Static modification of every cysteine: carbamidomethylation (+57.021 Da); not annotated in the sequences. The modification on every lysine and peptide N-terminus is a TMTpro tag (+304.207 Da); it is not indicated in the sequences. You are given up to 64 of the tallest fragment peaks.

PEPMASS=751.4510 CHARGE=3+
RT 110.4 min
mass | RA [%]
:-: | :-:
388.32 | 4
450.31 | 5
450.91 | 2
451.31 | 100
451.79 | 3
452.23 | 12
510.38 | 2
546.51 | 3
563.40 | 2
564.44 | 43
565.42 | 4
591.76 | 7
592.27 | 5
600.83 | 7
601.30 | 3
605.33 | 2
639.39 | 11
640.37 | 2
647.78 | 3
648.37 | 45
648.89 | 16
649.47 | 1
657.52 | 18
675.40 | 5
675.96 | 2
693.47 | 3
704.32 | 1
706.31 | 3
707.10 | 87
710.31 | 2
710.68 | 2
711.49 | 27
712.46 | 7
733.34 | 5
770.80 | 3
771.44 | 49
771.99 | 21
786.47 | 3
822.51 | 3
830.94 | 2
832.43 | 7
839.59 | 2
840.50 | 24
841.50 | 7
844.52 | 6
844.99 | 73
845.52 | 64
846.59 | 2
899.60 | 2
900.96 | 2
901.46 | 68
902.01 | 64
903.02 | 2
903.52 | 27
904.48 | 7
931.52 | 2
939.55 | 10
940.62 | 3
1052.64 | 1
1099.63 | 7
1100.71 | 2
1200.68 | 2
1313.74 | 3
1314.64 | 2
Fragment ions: {"451.31": "y1 +K", "564.44": "y2 +L", "711.49": "y3 +F", "840.50": "y4 +E", "939.55": "y5 +V", "1052.64": "y6 +L", "675.40": "y9^2 +PVT", "832.43": "b5", "903.52": "b6 +A", "1099.63": "b8 +PV", "1200.68": "b9 +T", "600.83": "b9^2", "1313.74": "b10 +L", "657.52": "b10^2", "707.10": "b11^2 +V", "771.44": "b12^2 +E", "844.99": "b13^2 +F", "901.46": "b14^2 +L", "693.47": "y3-H2O", "822.51": "y4-H2O", "648.37": "b10-H2O^2", "565.42": "y2+i", "712.46": "y3+i", "841.50": "y4+i", "904.48": "b6+i", "940.62": "y5+i", "1100.71": "b8+i", "1314.64": "b10+i"}
Leading candidate: GELDIAPVTLVEFLK (very high)
Formula: C93[13C]14H176N18[15N]4O29
Matched intensity: 70%
Bond coverage: 9 of 14
Protein: Chorismate dehydratase (mqnA, A0A291QDT4)

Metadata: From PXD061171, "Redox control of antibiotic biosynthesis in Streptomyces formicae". The sample was prepared from Streptomyces formicae. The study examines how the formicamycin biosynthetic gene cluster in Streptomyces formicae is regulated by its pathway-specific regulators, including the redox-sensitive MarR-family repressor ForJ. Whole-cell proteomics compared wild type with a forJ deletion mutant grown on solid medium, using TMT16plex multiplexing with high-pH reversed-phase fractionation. Experimental condition: material: whole-cell biomass; medium: SFM agar; time: 5 days growth. Enzyme used for proteolysis: trypsin. The measurements used Orbitrap Eclipse as the mass spectrometer and CID for fragmentation. Fragment tolerance: 0.5 m/z.